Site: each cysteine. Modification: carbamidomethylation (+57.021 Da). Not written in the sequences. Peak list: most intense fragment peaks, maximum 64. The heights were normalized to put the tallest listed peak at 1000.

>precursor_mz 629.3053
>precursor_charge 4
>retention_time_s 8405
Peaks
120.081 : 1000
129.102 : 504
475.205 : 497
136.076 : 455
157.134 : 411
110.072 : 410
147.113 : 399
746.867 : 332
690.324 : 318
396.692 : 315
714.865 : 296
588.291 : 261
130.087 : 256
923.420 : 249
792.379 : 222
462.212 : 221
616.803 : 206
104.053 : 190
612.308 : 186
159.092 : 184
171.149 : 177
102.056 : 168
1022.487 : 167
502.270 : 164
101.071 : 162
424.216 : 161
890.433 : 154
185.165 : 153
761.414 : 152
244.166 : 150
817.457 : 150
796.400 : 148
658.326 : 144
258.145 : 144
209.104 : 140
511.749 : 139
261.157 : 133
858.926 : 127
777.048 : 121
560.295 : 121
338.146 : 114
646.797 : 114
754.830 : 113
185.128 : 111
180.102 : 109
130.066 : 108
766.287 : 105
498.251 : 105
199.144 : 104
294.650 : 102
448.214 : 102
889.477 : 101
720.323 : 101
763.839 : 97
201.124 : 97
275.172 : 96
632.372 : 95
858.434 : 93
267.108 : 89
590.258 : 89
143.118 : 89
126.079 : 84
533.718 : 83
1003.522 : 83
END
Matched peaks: y(1) +K (147.113); y(2) +Q (275.172); y(7) (817.457); y(8) +W (1003.522); y(8)^2 (502.270); y(10)^2 +ND (616.803); y(11)^2 +M(ox) (690.324); y(12)^2 +L (746.867); y(12)^3 (498.251); y(13)^2 +V (796.400); y(15)^2 +GM (890.433); b(2) +AH (209.104); b(3) +E (338.146); b(4) +H (475.205); b(5) +I (588.291); b(5)^2 (294.650); b(7) +FG (792.379); b(7)^2 (396.692); b(8) +M (923.420); b(8)^2 (462.212); b(9) +V (1022.487); b(9)^2 (511.749); y(1)-H2O (129.102); y(1)-NH3 (130.087); y(2)-NH3 (258.145); y(11)-CH4SO^2 (658.326); y(12)-CH4SO^2 (714.865); y(15)-CH4SO^2 (858.434); a(5) (560.295); internal HE (267.108); imm(Q) (101.071); imm(E) (102.056); imm(M) (104.053); imm(H) (110.072); imm(F) (120.081); imm(W) (159.092)
Leading candidate: AHEHIFGMVLM(ox)NDWSARDIQK
Conf.: 99%
Formula: C110H168N32O32S2; Calculated monoisotopic mass: 2513.1944 Da; Share of listed intensity explained: 68%; Source protein: Fumarylacetoacetase (FAH, P16930); Position in protein: 221-241; Precursor neutral mass: 2513.192 Da; Order not fixed by the main ion series: A1-H2, N12-D13, S15-I19

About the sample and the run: The sample under study is from Homo sapiens. Sample details: method: Q Exactive, LC-MS/MS. Protein digestion was performed with trypsin. Fragmentation method: HCD.